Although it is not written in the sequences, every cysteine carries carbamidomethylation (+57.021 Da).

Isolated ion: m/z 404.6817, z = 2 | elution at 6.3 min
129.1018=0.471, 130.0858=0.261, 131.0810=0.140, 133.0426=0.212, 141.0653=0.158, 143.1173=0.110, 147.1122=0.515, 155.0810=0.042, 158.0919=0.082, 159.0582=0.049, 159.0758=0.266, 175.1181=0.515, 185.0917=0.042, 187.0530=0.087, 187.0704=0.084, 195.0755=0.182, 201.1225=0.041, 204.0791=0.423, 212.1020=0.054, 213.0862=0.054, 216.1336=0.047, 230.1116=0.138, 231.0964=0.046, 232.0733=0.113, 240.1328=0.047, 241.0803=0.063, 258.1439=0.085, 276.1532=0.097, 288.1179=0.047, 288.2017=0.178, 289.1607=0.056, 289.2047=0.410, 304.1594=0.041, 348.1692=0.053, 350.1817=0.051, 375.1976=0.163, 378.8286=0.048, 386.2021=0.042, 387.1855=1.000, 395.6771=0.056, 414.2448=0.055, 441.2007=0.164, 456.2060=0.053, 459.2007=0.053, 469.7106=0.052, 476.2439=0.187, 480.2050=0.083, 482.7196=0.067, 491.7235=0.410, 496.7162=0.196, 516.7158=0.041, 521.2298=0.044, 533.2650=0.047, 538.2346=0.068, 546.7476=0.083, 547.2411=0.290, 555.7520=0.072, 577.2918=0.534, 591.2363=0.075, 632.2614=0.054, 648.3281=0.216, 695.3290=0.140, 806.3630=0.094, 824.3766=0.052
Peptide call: CATTAER [0.99]
Mods: only the fixed ones
Chemical formula: C30H53N11O13S
Precursor mass error: -7.0 ppm
Intensity explained: 28%
Protein: Titin (Ttn, A2ASS6)
Neutral mass: 807.349 Da
Residues whose order the peaks leave open: none
Ions assigned:
  175.1181 y1
  304.1594 y2
  375.1976 y3
  476.2439 y4
  577.2918 y5
  648.3281 y6
  232.0733 b2
  158.0919 y1-NH3
  230.1116 y4-NH3++
  133.0426 a1
  204.0791 a2
  395.6771 precursor-H2O++

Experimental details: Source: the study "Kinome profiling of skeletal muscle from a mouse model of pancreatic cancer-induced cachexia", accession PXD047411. Sample source (organism): Mus musculus. Experimental condition: strain: C57BL/6J; material: quadriceps muscle; extract: multiplexed kinase inhibitor bead enrichment. Proteins were proteolysed with trypsin. Tandem mass spectra were obtained on Q Exactive HF by means of HCD fragmentation.